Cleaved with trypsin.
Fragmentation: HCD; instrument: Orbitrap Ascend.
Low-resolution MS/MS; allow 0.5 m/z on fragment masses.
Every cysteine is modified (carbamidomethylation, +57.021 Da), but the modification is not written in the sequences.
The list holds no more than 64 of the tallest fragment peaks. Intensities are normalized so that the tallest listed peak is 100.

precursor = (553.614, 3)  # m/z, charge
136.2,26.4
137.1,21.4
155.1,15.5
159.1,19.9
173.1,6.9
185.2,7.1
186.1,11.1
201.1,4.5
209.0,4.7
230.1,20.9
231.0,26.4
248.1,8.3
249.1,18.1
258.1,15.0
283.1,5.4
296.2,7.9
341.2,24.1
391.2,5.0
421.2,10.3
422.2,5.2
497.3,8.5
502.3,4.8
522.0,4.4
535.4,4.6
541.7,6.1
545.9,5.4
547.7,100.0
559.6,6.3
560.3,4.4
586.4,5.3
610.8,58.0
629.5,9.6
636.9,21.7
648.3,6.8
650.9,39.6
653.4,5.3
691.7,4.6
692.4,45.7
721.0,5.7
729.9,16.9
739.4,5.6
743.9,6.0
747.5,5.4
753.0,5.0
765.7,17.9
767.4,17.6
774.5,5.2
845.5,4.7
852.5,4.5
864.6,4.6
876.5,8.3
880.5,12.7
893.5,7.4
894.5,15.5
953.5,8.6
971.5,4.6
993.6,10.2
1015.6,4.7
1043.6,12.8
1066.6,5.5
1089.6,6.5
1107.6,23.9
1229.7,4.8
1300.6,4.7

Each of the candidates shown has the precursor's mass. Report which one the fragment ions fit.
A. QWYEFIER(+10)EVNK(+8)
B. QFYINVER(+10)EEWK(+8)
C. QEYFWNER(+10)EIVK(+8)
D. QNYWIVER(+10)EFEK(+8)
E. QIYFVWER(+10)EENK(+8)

B. Matching the b and y ions to the spectrum gives 5 for A, 10 for B, 7 for C, 4 for D and 5 for E.

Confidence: 99%
Interpreted peaks: parent-H2O+++ = 547.7; y9++ = 610.8; y10++ = 692.4; b10-H2O++ = 650.9; imm Y = 136.2; y2 = 341.2; y8 = 1107.6; imm W = 159.1; y5 or b6 = 765.7; y6 or b7 = 894.5; y1 = 155.1; b2-H2O = 258.1; b8-NH3 = 1043.6; b3-H2O = 421.2; y7 = 993.6; y7++ = 497.3; b7-H2O or y6-H2O = 876.5; a2 = 248.1; b5-H2O = 648.3; y8-H2O = 1089.6; b9-H2O++ = 586.4; b11++ = 753.0; b10-H2O = 1300.6; b4-NH3 = 535.4; b8-H2O++ = 522.0